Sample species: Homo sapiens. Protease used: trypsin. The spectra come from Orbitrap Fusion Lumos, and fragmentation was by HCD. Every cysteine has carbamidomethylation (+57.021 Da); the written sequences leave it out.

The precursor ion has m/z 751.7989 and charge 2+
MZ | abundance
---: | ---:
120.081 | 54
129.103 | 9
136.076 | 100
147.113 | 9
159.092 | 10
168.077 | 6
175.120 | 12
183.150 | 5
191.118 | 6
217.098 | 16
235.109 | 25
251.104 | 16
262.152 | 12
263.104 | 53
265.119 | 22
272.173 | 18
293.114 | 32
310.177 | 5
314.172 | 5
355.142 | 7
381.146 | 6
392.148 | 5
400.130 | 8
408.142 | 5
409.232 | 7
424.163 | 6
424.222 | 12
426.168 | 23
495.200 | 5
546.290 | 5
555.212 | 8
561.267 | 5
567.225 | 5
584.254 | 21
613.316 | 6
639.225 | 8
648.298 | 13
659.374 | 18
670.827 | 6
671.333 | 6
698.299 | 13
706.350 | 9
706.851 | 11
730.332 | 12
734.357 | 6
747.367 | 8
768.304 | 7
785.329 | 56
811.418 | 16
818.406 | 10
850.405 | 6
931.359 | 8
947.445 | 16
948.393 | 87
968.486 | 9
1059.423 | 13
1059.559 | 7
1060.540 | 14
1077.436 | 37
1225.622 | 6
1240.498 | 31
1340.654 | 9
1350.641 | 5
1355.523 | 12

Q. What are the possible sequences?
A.
- FDYEYSNCNYK - confident, 99%

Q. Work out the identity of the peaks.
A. {"120.081": "F immonium", "129.103": "y1-H2O", "136.076": "Y immonium", "147.113": "y1", "235.109": "a2", "251.104": "internal YS", "263.104": "b2", "265.119": "internal YE-CO", "293.114": "internal YE", "310.177": "y2", "408.142": "internal DYE", "424.222": "y3", "426.168": "b3", "555.212": "b4", "567.225": "y4-NH3", "584.254": "y4", "698.299": "y5", "768.304": "y6-NH3", "785.329": "y6", "931.359": "y7-NH3", "948.393": "y7", "1059.423": "y8-H2O", "1077.436": "y8", "1240.498": "y9", "1355.523": "y10"}